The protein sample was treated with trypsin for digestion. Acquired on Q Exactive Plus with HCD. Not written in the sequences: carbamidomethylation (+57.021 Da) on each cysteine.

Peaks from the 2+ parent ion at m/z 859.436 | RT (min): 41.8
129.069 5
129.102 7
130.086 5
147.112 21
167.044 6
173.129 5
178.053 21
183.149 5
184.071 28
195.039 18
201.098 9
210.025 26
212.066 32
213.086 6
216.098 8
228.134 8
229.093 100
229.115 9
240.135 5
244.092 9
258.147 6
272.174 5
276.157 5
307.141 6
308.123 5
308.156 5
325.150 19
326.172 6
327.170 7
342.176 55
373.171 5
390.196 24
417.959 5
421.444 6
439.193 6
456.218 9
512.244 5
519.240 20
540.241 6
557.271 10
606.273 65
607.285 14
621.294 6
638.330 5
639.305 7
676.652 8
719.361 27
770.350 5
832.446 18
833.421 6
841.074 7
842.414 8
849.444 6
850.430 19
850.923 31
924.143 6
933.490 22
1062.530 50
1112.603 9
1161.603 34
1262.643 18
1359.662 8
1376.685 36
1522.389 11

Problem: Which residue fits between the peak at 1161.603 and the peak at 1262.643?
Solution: The peaks are 101.040 apart, matching threonine (T) with residue mass 101.048.

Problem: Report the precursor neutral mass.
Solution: 1716.857 Da, obtained as 2 × (m/z − 1.00728).

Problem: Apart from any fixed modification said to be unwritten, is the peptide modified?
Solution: No, none to report.

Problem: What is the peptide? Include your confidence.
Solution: NNLNTVETLLSENEK [firm]

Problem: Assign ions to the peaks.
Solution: 129.10 -> y1-H2O, 130.09 -> y1-NH3, 147.11 -> y1, 201.10 -> a2, 212.07 -> b2-NH3, 216.10 -> int NT, 228.13 -> int NL, 229.09 -> b2, 244.09 -> int EN, 258.15 -> y2-H2O, 276.16 -> y2, 325.15 -> b3-NH3, 342.18 -> b3, 373.17 -> y3-NH3, 390.20 -> y3, 439.19 -> b4-NH3, 456.22 -> b4, 519.24 -> y4, 540.24 -> b5-NH3, 557.27 -> b5, 606.27 -> y5, 638.33 -> b6-H2O, 639.31 -> b6-NH3, 719.36 -> y6, 832.45 -> y7, 850.43 -> precursor-H2O^2+, 850.92 -> precursor-NH3^2+, 933.49 -> y8, 1062.53 -> y9, 1112.60 -> b10, 1161.60 -> y10, 1262.64 -> y11, 1359.66 -> y12-NH3, 1376.69 -> y12

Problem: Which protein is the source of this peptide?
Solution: Endoplasmic reticulum transmembrane protein YET-like (DDB_G0287543, Q54K74), residues 141 to 155.

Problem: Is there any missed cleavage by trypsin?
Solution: None.

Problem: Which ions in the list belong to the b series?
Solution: b2, b3, b4, b5 and b10.